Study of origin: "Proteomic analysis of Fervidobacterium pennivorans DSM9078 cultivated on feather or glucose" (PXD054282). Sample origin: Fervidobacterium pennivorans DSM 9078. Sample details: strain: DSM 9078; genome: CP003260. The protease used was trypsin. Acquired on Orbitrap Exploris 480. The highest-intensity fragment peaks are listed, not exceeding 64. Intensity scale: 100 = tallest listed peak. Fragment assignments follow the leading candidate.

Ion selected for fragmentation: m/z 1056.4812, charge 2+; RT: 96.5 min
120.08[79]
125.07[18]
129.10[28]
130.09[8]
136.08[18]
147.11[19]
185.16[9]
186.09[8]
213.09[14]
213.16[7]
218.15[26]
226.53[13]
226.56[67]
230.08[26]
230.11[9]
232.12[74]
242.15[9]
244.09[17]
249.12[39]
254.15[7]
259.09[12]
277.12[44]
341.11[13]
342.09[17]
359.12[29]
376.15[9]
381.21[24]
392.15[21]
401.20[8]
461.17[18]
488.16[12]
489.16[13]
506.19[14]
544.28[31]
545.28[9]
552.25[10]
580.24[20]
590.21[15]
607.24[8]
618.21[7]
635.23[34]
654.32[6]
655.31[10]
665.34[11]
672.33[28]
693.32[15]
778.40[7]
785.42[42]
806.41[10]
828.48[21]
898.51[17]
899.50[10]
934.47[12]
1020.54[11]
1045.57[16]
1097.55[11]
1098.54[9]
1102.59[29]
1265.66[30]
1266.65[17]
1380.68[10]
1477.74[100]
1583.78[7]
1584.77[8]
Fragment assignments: 147.11 y1 +K, 218.15 y2 +A, 381.21 y3 +Y, 544.28 y4 +Y, 672.33 y5 +Q, 785.42 y6 +L, 898.51 y7 +I, 1045.57 y8 +F, 1102.59 y9 +G, 1265.66 y10 +Y, 1380.68 y11 +D, 1477.74 y12 +P, 277.12 b2 +FE, 392.15 b3 +D, 506.19 b4 +N, 635.23 b5 +E, 129.10 y1-H2O, 130.09 y1-NH3, 655.31 y5-NH3, 489.16 b4-NH3, 618.21 b5-NH3, 249.12 a2, 607.24 a5, 213.09 int(PD), 230.08 int(DN), 242.15 int(LQ), 244.09 int(NE), 341.11 int(EDN-H2O), 359.12 int(EDN), 376.15 int(PDY), 488.16 int(EDNE), 580.24 int(PDYGF), 693.32 int(PDYGFI), 120.08 immonium F, 136.08 immonium Y
Peptide call: FEDNEPDYGFILQYYAK (0.99)
Modifications: none
Formula: C100H134N20O31
Theoretical neutral mass: 2110.9524 Da
Intensity explained: 66%
Backbone bonds with an ion: 15 of 16
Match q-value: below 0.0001
Peptide ends: one end was not made by the enzyme
Residues the ladder does not order: F1-E2